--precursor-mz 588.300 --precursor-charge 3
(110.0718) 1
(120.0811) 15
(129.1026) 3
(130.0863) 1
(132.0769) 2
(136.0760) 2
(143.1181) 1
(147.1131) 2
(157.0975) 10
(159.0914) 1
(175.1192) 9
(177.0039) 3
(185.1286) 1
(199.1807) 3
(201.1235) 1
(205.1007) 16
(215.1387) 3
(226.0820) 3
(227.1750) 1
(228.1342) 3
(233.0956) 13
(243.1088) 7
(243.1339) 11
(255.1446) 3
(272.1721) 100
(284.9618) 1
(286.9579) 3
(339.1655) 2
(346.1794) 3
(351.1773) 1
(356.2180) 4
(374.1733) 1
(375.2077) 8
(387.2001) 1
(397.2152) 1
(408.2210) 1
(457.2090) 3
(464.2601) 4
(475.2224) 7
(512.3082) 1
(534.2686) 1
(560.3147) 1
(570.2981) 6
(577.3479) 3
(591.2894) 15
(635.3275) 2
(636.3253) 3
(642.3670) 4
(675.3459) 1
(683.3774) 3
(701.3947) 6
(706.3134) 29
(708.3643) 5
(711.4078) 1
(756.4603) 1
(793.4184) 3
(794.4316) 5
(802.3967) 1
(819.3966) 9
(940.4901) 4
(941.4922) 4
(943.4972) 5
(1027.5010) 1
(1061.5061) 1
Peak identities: y1 +R = 175.1192, y2 +P = 272.1721, y3 +D = 387.2001, y4 +F = 534.2686, y5 +G = 591.2894, y6 +D = 706.3134, y7 +L = 819.3966, y9 +NQ = 1061.5061, b2 +TM = 233.0956, b3 +L = 346.1794, b4 +E = 475.2224, b6 +LI = 701.3947, b8 +NQ = 943.4972, y2-NH3 = 255.1446, y11-H2O 2+ = 635.3275, b4-H2O = 457.2090, b5-H2O = 570.2981, b6-H2O = 683.3774, a2 = 205.1007, int(LI-CO) = 199.1807, int(LE-CO) = 215.1387, int(LI) = 227.1750, int(IN) = 228.1342, int(NQ) = 243.1088, int(LE) = 243.1339, int(LEL) = 356.2180, int(MLE) = 374.1733, imm(F) = 120.0811
Putative peptide: TMLELINQLDGFDPR as its M+1 isotope, 90%
Mods: none; Chemical formula: C77H124N20O25S; Bonds covered: 11 of 14; Measured neutral mass: 1761.878 Da (M+1 peak); Residues the ladder does not order: T1-M2, N7-Q8

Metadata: The material is from Homo sapiens. Proteins were proteolysed with trypsin. Fragmentation mode: HCD.